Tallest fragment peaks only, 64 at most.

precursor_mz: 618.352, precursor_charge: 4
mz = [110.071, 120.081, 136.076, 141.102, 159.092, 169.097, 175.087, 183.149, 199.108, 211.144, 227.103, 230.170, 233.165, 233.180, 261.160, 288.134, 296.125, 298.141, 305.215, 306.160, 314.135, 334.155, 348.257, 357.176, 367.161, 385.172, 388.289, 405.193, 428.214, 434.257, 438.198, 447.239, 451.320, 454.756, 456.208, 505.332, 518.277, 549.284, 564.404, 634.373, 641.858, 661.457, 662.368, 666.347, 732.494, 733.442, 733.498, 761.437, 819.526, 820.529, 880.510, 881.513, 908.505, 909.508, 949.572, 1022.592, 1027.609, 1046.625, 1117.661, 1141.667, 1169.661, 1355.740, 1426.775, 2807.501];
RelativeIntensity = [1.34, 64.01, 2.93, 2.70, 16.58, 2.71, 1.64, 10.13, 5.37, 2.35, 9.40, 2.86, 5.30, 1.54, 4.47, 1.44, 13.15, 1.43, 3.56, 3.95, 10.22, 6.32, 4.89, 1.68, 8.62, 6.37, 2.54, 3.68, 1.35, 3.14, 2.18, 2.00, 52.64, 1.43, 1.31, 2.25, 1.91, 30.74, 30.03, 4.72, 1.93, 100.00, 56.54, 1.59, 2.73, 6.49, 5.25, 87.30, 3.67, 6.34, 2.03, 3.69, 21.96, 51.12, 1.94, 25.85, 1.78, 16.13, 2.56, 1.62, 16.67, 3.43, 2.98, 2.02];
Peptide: [TMTpro]-EDLVFIFWAPESAPLK[TMTpro] 0.99
Mods: a TMTpro tag on the N-terminus and a TMTpro tag on K16 | Chemical formula: C107[13C]14H182N20[15N]4O30 | Calculated monoisotopic mass: 2469.3805 Da | Share of listed intensity explained: 76% | Measured neutral mass: 2469.379 Da | Residues whose order the peaks leave open: I6-E11
Peak annotations:
mz,ion
451.320,y1
564.404,y2
661.457,y3
732.494,y4
819.526,y5
434.257,b1
549.284,b2
662.368,b3
761.437,b4
908.505,b5
1027.609,y7-H2O
634.373,a3
733.442,a4
880.510,a5
141.102,internal AP-CO
169.097,internal AP
183.149,internal PL-CO
199.108,internal PE-CO
211.144,internal PL
227.103,internal PE
233.165,internal FI-CO
261.160,internal FI
296.125,internal PES-H2O
298.141,internal APE
306.160,internal FW-CO
314.135,internal PES
334.155,internal FW
385.172,internal APES
405.193,internal FWA
447.239,internal IFW
518.277,internal IFWA
120.081,Imm-F
159.092,Imm-W
305.215,cleaved tag

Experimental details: In terms of species, the sample is from Rattus norvegicus. The digesting enzyme was trypsin. Instrument of acquisition: Q Exactive HF.